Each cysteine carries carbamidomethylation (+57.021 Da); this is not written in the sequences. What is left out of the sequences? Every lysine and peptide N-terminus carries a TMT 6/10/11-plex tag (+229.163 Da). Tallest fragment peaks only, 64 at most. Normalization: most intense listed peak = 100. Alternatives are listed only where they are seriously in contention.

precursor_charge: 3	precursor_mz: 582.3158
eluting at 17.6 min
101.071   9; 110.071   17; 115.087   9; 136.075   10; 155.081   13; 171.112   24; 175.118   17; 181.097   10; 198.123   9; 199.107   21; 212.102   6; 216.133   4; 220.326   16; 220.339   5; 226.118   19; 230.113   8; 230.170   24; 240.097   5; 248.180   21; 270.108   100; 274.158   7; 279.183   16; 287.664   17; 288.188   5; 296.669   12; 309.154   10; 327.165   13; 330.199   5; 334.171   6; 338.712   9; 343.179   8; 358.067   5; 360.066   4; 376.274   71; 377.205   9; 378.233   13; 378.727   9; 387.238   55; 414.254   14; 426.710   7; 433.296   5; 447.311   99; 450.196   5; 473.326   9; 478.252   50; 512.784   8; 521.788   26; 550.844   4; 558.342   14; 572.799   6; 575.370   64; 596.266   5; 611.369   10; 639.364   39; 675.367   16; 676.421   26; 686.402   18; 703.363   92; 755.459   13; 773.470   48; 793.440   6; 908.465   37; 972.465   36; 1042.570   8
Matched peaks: {"immonium Q": 101.071, "int(PG)": 155.081, "int(TP-CO)": 171.112, "int(TP-H2O)": 181.097, "int(PQ-CO)": 198.123, "int(TP)": 199.107, "int(TQ-H2O)": 212.102, "int(PQ)": 226.118, "int(TQ)": 230.113, "tag ion": 230.170, "int(PGD)": 270.108, "y3++": 288.188, "int(TPQ-H2O)": 309.154, "int(TPQ)": 327.165, "y4-NH3++": 330.199, "y4++": 338.712, "y1+": 376.274, "b1+": 377.205, "y5-H2O++": 378.233, "y5-NH3++": 378.727, "y5++": 387.238, "b2-CH4SO+": 414.254, "y2+": 447.311, "b2+": 478.252, "y8-H2O++": 512.784, "y8++": 521.788, "y3-NH3+": 558.342, "y3+": 575.370, "int(PGDPTQ)": 596.266, "b4-CH4SO+": 639.364, "a4+": 675.367, "y4+": 676.421, "b4+": 703.363, "y5-H2O+": 755.459, "y5+": 773.470, "b6-CH4SO+": 793.440, "b7-CH4SO+": 908.465, "b7+": 972.465, "y8+": 1042.570}
Top candidate: M[+15.9949]TPQPGDPTQAK
Match confidence: secure
PTMs: oxidation on M1 | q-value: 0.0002 | Protein's organism: Oceanidesulfovibrio marinus | Neutral mass: 1743.926 Da | Order not shown by the fragments: P3-Q4, P5-D7

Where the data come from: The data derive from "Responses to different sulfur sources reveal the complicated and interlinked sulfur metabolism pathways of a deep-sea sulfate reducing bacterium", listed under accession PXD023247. Source organism: Oceanidesulfovibrio marinus. Recorded for this sample: run type: fraction series; strain: CS1; material: cells. Enzyme: trypsin. Instrument used: Q Exactive Plus. Fragmentation used: HCD.